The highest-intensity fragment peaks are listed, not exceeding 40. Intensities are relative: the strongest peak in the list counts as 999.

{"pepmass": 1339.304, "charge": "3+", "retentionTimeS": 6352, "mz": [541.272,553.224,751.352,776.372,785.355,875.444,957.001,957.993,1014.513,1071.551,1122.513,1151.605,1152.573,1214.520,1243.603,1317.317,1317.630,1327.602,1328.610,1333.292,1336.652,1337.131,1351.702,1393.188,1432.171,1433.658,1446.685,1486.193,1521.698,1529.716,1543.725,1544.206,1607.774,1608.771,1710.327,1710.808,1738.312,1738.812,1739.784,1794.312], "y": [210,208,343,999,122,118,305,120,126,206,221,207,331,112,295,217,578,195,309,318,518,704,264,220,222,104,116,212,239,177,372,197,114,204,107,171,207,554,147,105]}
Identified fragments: 776.372 is y6, 875.444 is y7, 1151.605 is y9, 1351.702 is y11, 957.001 is y16++, 1243.603 is y21++, 1336.652 is y23++, 1393.188 is y24++, 1486.193 is y26++, 1607.774 is y28++, 1738.312 is y31++, 541.272 is b5, 785.355 is b8-NH3, 1214.520 is b12-NH3, 1327.602 is b13-NH3, 1333.292 is precursor-H2O+++, 1328.610 is b13-NH3 M+1, 1738.812 is y31++ M+1
First choice: LNANQGGFENGEIGESEENNPLDVHSIYIVPFQC[Carbamidomethyl]PK, probable, 90%
Mods: carbamidomethylation on C34; Formula: C175H263N47O60S; Calculated monoisotopic mass: 4014.8694 Da; Intensity explained: 50%; Cleavages seen: 11 of 35; Neutral mass: 4014.890 Da

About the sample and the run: The sample was prepared from Homo sapiens. Sample conditions: strain: U2OS; treatment: hydroxyurea; time: 2 h; extract: His10-SUMO-2 conjugate purification (denaturing). Proteolysis was carried out with trypsin. How were the ions fragmented? By HCD.